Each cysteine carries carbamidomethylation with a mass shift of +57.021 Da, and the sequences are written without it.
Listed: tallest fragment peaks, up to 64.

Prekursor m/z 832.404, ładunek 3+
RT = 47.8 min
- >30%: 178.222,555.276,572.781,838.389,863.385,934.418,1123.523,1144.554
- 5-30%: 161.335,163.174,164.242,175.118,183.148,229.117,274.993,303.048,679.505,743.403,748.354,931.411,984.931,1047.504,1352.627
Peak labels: y1 +R at 175.118, y7 at 748.354, y8 +D at 863.385, y9 +A at 934.418, y10 +L at 1047.504, y11 +P at 1144.554, y11(2+) at 572.781, b5 at 555.276, b8 +PAD at 838.389, b11 +LGD at 1123.523, DL internal at 229.117
Peptide candidates: {"[Acetyl]-PAKTDPADLGDVEPLADDTASQAR": "fairly high", "PAK[Acetyl]TDPADLGDVEPLADDTASQAR": "very low"}
Modified residues: acetylation on the N-terminus
Calculated mass: 2494.1823 Da
Source protein: Uncharacterized protein (MSMEI_5730, I7GFU6)
Location: 2-25
Observed mass: 2494.190 Da
Stretches of unproven order: P1-D5, P6-D8, L9-D11, V12-E13, D18-A23

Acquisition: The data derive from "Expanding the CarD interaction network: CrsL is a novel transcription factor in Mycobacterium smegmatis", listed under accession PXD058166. Biological source: Mycolicibacterium smegmatis. Digestion: trypsin. Instrument: Orbitrap Fusion Lumos, HCD.